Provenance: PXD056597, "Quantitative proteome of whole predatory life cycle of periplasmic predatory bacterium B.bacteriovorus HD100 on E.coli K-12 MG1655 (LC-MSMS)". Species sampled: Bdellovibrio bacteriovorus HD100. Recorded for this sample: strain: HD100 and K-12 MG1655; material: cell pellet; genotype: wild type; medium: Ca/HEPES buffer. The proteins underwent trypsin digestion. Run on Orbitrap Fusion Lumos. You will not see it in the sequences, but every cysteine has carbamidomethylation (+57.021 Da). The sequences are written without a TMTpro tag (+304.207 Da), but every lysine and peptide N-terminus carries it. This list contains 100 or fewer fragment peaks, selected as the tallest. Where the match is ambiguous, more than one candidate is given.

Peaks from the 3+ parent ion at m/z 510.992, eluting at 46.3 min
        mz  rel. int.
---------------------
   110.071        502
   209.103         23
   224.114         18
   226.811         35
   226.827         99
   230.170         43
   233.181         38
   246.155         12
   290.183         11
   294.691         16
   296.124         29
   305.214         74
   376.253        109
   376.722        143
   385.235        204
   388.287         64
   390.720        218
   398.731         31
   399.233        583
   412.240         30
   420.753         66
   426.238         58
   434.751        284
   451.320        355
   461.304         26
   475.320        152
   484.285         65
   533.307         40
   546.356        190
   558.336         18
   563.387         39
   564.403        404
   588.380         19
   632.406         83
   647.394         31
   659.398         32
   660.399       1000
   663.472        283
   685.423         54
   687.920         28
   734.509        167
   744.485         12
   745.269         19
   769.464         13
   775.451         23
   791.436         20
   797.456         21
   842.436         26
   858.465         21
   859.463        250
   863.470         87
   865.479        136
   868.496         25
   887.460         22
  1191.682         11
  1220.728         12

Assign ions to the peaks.
451.320 is y1 +K | 564.403 is y2 +L | 663.472 is y3 +V | 734.509 is y4 +A | 376.253 is b1 +A | 475.320 is b2 +V | 546.356 is b3 +A | 660.399 is b4 +N | 797.456 is b5 +H | 399.233 is b5(2+) | 868.496 is b6 +A | 434.751 is b6(2+) | 484.285 is b7(2+) +V | 390.720 is b5-NH3(2+) | 426.238 is b6-NH3(2+) | 632.406 is a4 | 769.464 is a5 | 209.103 is internal HA | 110.071 is Imm-H | 305.214 is tag ion

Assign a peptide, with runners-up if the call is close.
  AVANHAVLK, secure

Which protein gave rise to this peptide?
Periplasmic protease (Bd2627, Q6MJY9), residues 184 to 192.

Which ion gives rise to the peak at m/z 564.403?
The ion y2 accounts for m/z 564.403: the last 2 residues (LK), charge 1+.